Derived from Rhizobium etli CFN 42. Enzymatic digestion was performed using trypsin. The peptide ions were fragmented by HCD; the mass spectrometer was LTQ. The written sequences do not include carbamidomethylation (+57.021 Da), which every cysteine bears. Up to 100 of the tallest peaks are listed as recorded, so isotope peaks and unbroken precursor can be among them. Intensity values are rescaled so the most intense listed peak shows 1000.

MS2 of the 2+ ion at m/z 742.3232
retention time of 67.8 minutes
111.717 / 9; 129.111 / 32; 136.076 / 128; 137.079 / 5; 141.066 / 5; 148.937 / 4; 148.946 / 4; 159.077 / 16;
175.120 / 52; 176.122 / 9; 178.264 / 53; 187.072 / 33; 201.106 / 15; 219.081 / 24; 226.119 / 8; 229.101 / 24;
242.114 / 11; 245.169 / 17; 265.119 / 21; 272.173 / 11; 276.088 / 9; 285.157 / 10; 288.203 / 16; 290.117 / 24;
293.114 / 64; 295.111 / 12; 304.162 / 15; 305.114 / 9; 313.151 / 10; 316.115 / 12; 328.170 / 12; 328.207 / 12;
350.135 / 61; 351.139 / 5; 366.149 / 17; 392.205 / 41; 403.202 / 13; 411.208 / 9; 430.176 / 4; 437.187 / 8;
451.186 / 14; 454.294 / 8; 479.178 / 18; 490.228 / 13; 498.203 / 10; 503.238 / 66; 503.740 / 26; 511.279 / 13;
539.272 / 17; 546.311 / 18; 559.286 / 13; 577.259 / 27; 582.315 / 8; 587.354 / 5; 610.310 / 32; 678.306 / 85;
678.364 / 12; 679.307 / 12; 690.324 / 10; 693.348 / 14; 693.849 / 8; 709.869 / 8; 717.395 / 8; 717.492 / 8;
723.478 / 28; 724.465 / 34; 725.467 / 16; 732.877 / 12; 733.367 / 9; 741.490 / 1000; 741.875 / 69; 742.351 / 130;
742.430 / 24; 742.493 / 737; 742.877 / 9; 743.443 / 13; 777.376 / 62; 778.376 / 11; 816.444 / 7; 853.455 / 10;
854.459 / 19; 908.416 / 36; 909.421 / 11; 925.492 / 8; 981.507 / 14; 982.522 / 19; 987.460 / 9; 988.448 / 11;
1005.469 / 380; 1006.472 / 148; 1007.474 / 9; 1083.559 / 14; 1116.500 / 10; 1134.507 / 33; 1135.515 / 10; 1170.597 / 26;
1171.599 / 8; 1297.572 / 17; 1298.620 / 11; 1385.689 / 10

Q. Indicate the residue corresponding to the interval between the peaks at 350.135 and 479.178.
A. The gap comes to 129.043. The residue that fits is glutamate (E), residue mass 129.043.

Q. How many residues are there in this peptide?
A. Residue count: 13.

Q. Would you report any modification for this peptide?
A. No reportable modification.

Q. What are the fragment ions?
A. 175.120 = y1; 304.162 = y2; 490.228 = y4; 577.259 = y5; 678.306 = y6; 777.376 = y7; 908.416 = y8; 1005.469 = y9; 503.238 = y9²⁺; 1134.507 = y10; 1297.572 = y11; 187.072 = b2; 350.135 = b3; 479.178 = b4; 987.460 = y9-H2O; 988.448 = y9-NH3; 1116.500 = y10-H2O; 159.077 = a2; 451.186 = a4; 201.106 = internal PM-CO; 229.101 = internal PM; 265.119 = internal EY-CO; 293.114 = internal EY; 316.115 = internal GEE; 328.170 = internal PMV; 136.076 = imm Y; 137.079 = imm Y iso1; 176.122 = y1 iso1; 351.139 = b3 iso1; 503.740 = y9²⁺ iso1; 679.307 = y6 iso1; 778.376 = y7 iso1; 909.421 = y8 iso1; 1006.472 = y9 iso1; 1007.474 = y9 iso2; 1135.515 = y10 iso1

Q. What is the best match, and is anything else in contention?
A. GEYEPMVTSGEER - almost certain, 99%